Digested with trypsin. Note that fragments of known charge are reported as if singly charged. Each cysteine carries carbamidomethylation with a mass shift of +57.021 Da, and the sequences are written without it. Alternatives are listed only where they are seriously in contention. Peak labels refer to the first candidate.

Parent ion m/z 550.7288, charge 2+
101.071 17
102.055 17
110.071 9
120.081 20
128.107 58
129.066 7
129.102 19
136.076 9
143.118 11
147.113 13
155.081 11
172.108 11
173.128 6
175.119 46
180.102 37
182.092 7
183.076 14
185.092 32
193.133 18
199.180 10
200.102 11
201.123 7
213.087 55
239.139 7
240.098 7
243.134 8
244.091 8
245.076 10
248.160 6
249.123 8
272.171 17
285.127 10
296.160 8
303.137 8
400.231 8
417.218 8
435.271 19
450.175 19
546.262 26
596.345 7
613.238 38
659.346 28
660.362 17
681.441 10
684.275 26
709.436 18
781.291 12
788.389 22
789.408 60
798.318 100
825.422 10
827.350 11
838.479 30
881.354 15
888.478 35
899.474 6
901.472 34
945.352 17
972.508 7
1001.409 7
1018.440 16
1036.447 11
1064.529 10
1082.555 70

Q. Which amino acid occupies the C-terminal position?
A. It is arginine (R).

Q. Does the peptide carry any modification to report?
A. Yes, the peptide bears acetylation on the N-terminus and oxidation on M2.

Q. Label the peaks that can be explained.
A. 175.119 -> y1+ | 450.175 -> y3+ | 613.238 -> y4+ | 684.275 -> y5+ | 798.318 -> y6+ | 945.352 -> y7+ | 303.137 -> b2+ | 781.291 -> y6-NH3+ | 881.354 -> y7-CH4SO+ | 239.139 -> b2-CH4SO+ | 285.127 -> b2-H2O+ | 128.107 -> a1+ | 136.076 -> imm. Y

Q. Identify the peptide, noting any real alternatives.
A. [Acetyl]-LM[Oxidation]NAYCDR
Assignment confidence: 85%

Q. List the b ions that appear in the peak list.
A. b2.

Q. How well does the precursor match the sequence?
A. +0.3 ppm, based on a calculated m/z of 550.7286.

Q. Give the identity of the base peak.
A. What appears at m/z 798.318 is y6+, namely the last 6 residues (NAYCDR), charge 1+.